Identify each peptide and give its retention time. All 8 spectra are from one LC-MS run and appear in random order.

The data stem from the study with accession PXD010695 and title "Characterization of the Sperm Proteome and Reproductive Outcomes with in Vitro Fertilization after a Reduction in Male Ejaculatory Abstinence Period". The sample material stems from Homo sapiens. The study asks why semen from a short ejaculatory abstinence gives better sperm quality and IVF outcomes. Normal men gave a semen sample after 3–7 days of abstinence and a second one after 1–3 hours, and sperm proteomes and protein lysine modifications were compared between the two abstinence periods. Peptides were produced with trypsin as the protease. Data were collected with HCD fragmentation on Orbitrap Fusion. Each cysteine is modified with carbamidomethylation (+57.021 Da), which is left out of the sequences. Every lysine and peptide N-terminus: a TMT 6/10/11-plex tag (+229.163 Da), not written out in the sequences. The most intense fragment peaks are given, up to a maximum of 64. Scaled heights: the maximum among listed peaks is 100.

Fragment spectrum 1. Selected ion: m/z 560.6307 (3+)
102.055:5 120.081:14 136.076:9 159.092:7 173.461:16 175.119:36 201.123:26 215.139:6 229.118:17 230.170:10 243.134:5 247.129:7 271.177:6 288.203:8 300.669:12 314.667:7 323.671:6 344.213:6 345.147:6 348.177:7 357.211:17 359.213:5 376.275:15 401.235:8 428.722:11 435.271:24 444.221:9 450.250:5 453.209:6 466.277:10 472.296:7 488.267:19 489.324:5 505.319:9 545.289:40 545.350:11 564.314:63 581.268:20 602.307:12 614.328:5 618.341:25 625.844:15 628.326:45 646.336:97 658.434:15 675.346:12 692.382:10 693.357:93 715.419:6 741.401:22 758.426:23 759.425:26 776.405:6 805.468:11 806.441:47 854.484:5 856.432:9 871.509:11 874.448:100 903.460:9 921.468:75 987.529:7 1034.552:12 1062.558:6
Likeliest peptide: NGSGTLDLEEFLR
Confidence in the match: 0.99
Fragment matches: y(1) = 175.119 | y(2) = 288.203 | y(3) = 435.271 | y(4) = 564.314 | y(5) = 693.357 | y(6) = 806.441 | y(7) = 921.468 | y(8) = 1034.552 | b(1) = 344.213 | b(2) = 401.235 | b(3) = 488.267 | b(4) = 545.289 | b(5) = 646.336 | b(6) = 759.425 | b(7) = 874.448 | b(8) = 987.529 | y(2)-17 = 271.177 | y(5)-18 = 675.346 | y(7)-18 = 903.460 | b(5)-18 = 628.326 | b(7)-18 = 856.432 | a(5) = 618.341 | internal LD-28 = 201.123 | internal TL = 215.139 | internal LD = 229.118 | internal LE = 243.134 | imm E = 102.055 | imm F = 120.081 | cleaved tag = 230.170
Elution time: 32.9 minutes

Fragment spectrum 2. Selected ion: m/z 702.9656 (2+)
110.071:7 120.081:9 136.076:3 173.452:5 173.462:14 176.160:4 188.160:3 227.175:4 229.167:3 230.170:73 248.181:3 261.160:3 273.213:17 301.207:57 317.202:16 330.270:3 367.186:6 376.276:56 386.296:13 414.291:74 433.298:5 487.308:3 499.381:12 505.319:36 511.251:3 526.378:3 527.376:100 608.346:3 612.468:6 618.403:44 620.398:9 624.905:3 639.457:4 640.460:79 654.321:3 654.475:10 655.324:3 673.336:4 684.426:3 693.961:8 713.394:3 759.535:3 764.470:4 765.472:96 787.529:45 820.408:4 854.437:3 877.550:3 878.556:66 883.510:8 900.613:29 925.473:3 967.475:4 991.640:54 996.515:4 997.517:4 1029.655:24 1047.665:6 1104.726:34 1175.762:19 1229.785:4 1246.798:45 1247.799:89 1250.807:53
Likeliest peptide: ALLIFLEK
Confidence in the match: 0.99
Fragment matches: y(1) = 376.276 | y(2) = 505.319 | y(3) = 618.403 | y(4) = 765.472 | y(5) = 878.556 | y(6) = 991.640 | y(7) = 1104.726 | b(1) = 301.207 | b(2) = 414.291 | b(3) = 527.376 | b(4) = 640.460 | b(5) = 787.529 | b(6) = 900.613 | b(7) = 1029.655 | y(2)-18 = 487.308 | a(1) = 273.213 | a(2) = 386.296 | a(3) = 499.381 | a(4) = 612.468 | a(5) = 759.535 | prec-18^2 = 693.961 | internal LL = 227.175 | internal IF = 261.160 | imm F = 120.081 | cleaved tag = 230.170
Elution time: 36.0 minutes

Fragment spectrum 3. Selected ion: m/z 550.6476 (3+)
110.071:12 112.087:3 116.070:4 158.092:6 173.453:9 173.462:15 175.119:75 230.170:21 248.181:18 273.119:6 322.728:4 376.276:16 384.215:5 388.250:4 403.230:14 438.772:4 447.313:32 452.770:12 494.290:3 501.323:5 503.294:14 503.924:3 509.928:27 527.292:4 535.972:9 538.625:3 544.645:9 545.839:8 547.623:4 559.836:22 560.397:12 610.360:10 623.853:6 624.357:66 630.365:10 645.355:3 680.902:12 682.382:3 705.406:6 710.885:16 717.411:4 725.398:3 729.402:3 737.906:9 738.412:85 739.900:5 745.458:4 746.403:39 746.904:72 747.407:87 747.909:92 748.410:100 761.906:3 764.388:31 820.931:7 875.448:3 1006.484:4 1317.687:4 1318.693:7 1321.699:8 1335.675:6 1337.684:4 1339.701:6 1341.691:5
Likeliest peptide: GKMETLEIDR
Confidence in the match: 0.99
Fragment matches: y(1) = 175.119 | y(3) = 403.230 | y(5) = 645.355 | y(6) = 746.403 | y(7) = 875.448 | y(8) = 1006.484 | y(9)^2 = 682.382 | b(2)^2 = 322.728 | b(3)^2 = 388.250 | b(4)^2 = 452.770 | b(5)^2 = 503.294 | b(6)^2 = 559.836 | b(7)^2 = 624.357 | b(8)^2 = 680.902 | b(9)^2 = 738.412 | y(1)-17 = 158.092 | y(2)-17 = 273.119 | b(5)-18^2 = 494.290 | b(9)-18^2 = 729.402 | prec-18^3 = 544.645 | imm R-17 = 112.087 | cleaved tag = 230.170
Elution time: 19.9 minutes

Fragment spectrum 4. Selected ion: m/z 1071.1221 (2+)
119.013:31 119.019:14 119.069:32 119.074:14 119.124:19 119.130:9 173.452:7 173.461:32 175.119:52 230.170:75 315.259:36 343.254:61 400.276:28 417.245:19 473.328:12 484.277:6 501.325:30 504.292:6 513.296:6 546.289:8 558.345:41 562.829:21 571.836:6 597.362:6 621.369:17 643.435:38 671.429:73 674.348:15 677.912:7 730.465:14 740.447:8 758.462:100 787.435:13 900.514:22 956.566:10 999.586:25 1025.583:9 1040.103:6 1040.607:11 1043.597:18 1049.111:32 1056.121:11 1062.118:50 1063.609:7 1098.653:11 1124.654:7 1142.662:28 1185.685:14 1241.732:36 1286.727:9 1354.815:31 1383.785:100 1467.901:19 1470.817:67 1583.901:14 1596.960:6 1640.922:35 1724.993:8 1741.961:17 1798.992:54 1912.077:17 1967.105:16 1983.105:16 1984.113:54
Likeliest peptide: LGTGLSPTSVVLLQELER
Confidence in the match: 0.99
Fragment matches: y(1) = 175.119 | y(3) = 417.245 | y(4) = 546.289 | y(5) = 674.348 | y(6) = 787.435 | y(7) = 900.514 | y(8) = 999.586 | y(9) = 1098.653 | y(10) = 1185.685 | y(11) = 1286.727 | y(12) = 1383.785 | y(13) = 1470.817 | y(14) = 1583.901 | y(15) = 1640.922 | y(16) = 1741.961 | y(17) = 1798.992 | b(1) = 343.254 | b(2) = 400.276 | b(3) = 501.325 | b(4) = 558.345 | b(5) = 671.429 | b(6) = 758.462 | b(8) = 956.566 | b(9) = 1043.597 | b(10) = 1142.662 | b(11) = 1241.732 | b(12) = 1354.815 | b(13) = 1467.901 | b(15) = 1724.993 | b(6)-18 = 740.447 | b(9)-18 = 1025.583 | b(10)-18 = 1124.654 | a(1) = 315.259 | a(3) = 473.328 | a(5) = 643.435 | a(6) = 730.465 | prec-18^2 = 1062.118 | internal LLQE = 484.277 | internal PTSVVL = 597.362 | cleaved tag = 230.170
Elution time: 34.5 minutes

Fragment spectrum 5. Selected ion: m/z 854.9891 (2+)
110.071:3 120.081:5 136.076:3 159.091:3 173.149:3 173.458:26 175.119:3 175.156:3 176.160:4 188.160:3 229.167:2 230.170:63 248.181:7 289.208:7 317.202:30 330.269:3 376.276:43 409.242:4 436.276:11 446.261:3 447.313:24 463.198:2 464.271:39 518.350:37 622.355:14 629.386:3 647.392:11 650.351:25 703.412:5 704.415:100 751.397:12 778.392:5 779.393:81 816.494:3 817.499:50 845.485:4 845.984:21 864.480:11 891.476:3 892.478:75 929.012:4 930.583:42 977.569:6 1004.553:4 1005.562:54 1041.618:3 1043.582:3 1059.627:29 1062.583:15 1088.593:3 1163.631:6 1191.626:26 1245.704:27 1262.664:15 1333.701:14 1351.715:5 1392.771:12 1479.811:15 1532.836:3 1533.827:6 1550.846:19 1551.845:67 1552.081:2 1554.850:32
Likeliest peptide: SFWELIGEAAK
Confidence in the match: 0.99
Fragment matches: y(1) = 376.276 | y(2) = 447.313 | y(3) = 518.350 | y(4) = 647.392 | y(5) = 704.415 | y(6) = 817.499 | y(7) = 930.583 | y(8) = 1059.627 | y(9) = 1245.704 | y(10) = 1392.771 | b(1) = 317.202 | b(2) = 464.271 | b(3) = 650.351 | b(4) = 779.393 | b(5) = 892.478 | b(6) = 1005.562 | b(7) = 1062.583 | b(8) = 1191.626 | b(9) = 1262.664 | b(10) = 1333.701 | y(4)-18 = 629.386 | y(8)-18 = 1041.618 | b(2)-18 = 446.261 | a(1) = 289.208 | a(2) = 436.276 | a(3) = 622.355 | a(4) = 751.397 | a(5) = 864.480 | a(6) = 977.569 | a(8) = 1163.631 | prec-18^2 = 845.984 | internal FWE = 463.198 | imm F = 120.081 | imm W = 159.091 | cleaved tag = 230.170
Elution time: 35.5 minutes

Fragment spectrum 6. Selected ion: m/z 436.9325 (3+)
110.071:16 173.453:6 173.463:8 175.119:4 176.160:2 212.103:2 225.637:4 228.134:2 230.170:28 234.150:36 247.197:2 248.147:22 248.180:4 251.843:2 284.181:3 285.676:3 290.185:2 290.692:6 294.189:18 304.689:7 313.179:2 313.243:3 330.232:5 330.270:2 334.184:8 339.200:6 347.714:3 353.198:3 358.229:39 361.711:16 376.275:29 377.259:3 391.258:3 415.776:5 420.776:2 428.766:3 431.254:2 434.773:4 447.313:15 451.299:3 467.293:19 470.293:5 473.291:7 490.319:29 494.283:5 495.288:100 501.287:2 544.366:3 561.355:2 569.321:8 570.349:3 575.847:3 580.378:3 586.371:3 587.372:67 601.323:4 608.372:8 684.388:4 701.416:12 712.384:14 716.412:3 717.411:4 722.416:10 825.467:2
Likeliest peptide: QHINPNK
Confidence in the match: 0.99
Fragment matches: y(1) = 376.275 | y(2) = 490.319 | y(3) = 587.372 | y(3)^2 = 294.189 | y(4) = 701.416 | b(1) = 358.229 | b(2) = 495.288 | b(2)^2 = 248.147 | b(3) = 608.372 | b(3)^2 = 304.689 | b(4) = 722.416 | b(4)^2 = 361.711 | y(2)-17 = 473.291 | y(3)-17 = 570.349 | y(3)-17^2 = 285.676 | y(4)-17 = 684.388 | b(4)-17^2 = 353.198 | a(1) = 330.232 | a(2) = 467.293 | a(3) = 580.378 | prec-17^3 = 431.254 | internal NP = 212.103 | internal IN = 228.134 | imm H = 110.071 | cleaved tag = 230.170
Elution time: 10.3 minutes

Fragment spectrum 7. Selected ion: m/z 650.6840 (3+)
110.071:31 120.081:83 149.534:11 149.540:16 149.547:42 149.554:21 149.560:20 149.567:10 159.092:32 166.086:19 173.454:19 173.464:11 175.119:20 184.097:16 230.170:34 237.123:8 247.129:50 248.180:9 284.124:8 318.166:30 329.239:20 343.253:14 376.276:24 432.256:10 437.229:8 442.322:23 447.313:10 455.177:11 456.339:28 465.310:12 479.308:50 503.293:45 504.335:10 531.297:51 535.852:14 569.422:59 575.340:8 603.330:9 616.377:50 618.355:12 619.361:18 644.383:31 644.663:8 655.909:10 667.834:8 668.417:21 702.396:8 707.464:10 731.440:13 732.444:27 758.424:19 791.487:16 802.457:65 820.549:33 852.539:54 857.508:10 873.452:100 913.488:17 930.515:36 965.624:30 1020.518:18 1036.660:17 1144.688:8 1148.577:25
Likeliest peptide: VSDLNDFQWISQLR
Confidence in the match: 0.99
Fragment matches: y(1) = 175.119 | y(4) = 503.293 | y(5) = 616.377 | y(6) = 802.457 | y(7) = 930.515 | b(1) = 329.239 | b(3) = 531.297 | b(4) = 644.383 | b(5) = 758.424 | b(6) = 873.452 | b(7) = 1020.518 | b(8) = 1148.577 | y(7)-17 = 913.488 | imm F = 120.081 | imm W = 159.092 | cleaved tag = 230.170
Elution time: 34.5 minutes

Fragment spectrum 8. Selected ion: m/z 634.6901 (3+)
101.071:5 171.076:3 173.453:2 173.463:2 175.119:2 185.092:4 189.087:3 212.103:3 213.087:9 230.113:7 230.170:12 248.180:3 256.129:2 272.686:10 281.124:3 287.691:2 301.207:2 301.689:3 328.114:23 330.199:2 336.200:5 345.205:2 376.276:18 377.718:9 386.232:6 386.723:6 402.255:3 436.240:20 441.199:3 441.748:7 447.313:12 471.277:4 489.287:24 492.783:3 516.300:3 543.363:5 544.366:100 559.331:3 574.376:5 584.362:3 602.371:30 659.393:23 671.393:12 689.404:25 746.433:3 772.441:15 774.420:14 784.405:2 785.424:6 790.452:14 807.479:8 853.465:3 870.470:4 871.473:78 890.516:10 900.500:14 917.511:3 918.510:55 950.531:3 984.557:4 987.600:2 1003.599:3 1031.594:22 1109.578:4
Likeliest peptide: ATSISTQLPDDPAK
Confidence in the match: 0.99
Fragment matches: y(1) = 376.276 | y(2) = 447.313 | y(3) = 544.366 | y(3)^2 = 272.686 | y(4) = 659.393 | y(4)^2 = 330.199 | y(5) = 774.420 | y(6) = 871.473 | y(6)^2 = 436.240 | y(7) = 984.557 | y(7)^2 = 492.783 | b(1) = 301.207 | b(2) = 402.255 | b(3) = 489.287 | b(4) = 602.371 | b(5) = 689.404 | b(6) = 790.452 | b(7) = 918.510 | b(8) = 1031.594 | y(6)-18 = 853.465 | b(3)-18 = 471.277 | b(4)-18 = 584.362 | b(5)-18 = 671.393 | b(6)-18 = 772.441 | b(7)-18 = 900.500 | a(4) = 574.376 | a(7) = 890.516 | a(8) = 1003.599 | internal TS-18 = 171.076 | internal PD-28 = 185.092 | internal TS = 189.087 | internal TQ-18 = 212.103 | internal PD = 213.087 | internal TQ = 230.113 | internal PDD = 328.114 | internal LPDD = 441.199 | imm Q = 101.071 | cleaved tag = 230.170
Elution time: 21.6 minutes